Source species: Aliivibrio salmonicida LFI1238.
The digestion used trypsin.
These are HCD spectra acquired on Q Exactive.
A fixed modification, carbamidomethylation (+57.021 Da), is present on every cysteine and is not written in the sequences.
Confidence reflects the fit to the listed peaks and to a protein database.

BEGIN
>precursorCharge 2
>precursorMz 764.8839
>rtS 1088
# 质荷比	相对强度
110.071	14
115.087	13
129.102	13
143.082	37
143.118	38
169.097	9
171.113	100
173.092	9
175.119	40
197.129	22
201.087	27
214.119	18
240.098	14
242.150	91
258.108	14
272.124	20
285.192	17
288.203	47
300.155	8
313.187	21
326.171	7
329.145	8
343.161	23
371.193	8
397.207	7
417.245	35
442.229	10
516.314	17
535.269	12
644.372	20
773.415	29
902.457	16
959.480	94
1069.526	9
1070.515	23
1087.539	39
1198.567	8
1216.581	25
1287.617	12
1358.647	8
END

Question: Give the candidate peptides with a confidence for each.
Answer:
1) VAAAEQGEEQVEIR (99%)

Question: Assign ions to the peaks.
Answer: 175.119 [y1] | 288.203 [y2] | 417.245 [y3] | 516.314 [y4] | 644.372 [y5] | 773.415 [y6] | 902.457 [y7] | 959.480 [y8] | 1087.539 [y9] | 1216.581 [y10] | 1287.617 [y11] | 1358.647 [y12] | 171.113 [b2] | 242.150 [b3] | 313.187 [b4] | 442.229 [b5] | 1069.526 [y9-H2O] | 1070.515 [y9-NH3] | 535.269 [y9-H2O++] | 1198.567 [y10-H2O] | 143.118 [a2] | 285.192 [a4] | 115.087 [internal AA-CO] | 143.082 [internal AA] | 173.092 [internal AE-CO] | 201.087 [internal AE] | 214.119 [internal AAA] | 240.098 [internal EQ-H2O] | 258.108 [internal EQ] | 272.124 [internal AAE] | 329.145 [internal AEQ] | 343.161 [internal AAAE]

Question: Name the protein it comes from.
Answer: Phosphoribosylformylglycinamidine cyclo-ligase (purM, B6EJU3), residues 333 to 346.

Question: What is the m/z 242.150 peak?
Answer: m/z 242.150 corresponds to b3, i.e. the first 3 residues (VAA), charge 1+.

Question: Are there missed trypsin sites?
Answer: Missed cleavages: none.

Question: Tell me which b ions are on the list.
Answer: b2, b3, b4 and b5.